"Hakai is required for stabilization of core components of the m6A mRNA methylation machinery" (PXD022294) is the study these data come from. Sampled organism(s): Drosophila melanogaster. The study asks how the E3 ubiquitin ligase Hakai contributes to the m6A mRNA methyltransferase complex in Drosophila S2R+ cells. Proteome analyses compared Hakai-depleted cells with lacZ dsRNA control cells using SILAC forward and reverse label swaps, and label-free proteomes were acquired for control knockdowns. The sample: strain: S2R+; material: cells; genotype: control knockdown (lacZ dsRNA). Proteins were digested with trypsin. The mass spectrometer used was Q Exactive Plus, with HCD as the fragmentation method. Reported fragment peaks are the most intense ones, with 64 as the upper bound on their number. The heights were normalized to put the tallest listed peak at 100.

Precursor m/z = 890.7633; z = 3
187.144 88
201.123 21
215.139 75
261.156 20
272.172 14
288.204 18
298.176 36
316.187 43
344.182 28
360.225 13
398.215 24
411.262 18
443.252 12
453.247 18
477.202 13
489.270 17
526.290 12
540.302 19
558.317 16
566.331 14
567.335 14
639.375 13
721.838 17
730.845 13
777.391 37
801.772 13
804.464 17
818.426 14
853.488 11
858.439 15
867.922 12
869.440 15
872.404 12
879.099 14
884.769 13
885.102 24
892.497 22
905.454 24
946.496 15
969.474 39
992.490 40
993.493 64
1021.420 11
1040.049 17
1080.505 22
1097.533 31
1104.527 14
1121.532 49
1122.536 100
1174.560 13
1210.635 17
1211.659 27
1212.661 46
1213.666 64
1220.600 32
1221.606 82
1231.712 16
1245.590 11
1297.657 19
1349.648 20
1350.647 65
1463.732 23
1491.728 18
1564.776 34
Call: SIEM[Oxidation]LKEVC[Nethylmaleimide]AQSLQDQTNLHNK (confident, 99%)
Modified residues: oxidation on M4 and N-ethylmaleimide on C9; Chemical formula: C111H184N32O40S2; Monoisotopic mass: 2669.2789 Da; Precursor mass error: -4.1 ppm; Share of listed intensity explained: 20%; Bond coverage: 12 of 21; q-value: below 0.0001; Source protein: Microtubule dependent motor protein (Klp61F, Q0PQ31); Residues: 588-609; Measured neutral mass: 2669.268 Da; Order taken from the database: S1-I2, E3-M4, L5-V8, D15-N18, N21-K22
Assigned peaks:
- 261.156: y2
- 398.215: y3
- 969.474: y8
- 1097.533: y9
- 1210.635: y10
- 1297.657: y11
- 201.123: b2
- 477.202: b4
- 946.496: b8
- 1174.560: b9
- 1245.590: b10
- 730.845: b12 2+
- 1080.505: b18 2+
- 526.290: b5-CH4SO
- 721.838: b12-H2O 2+
- 869.440: precursor-CH4SO 3+
- 884.769: precursor-H2O 3+
- 885.102: precursor-NH3 3+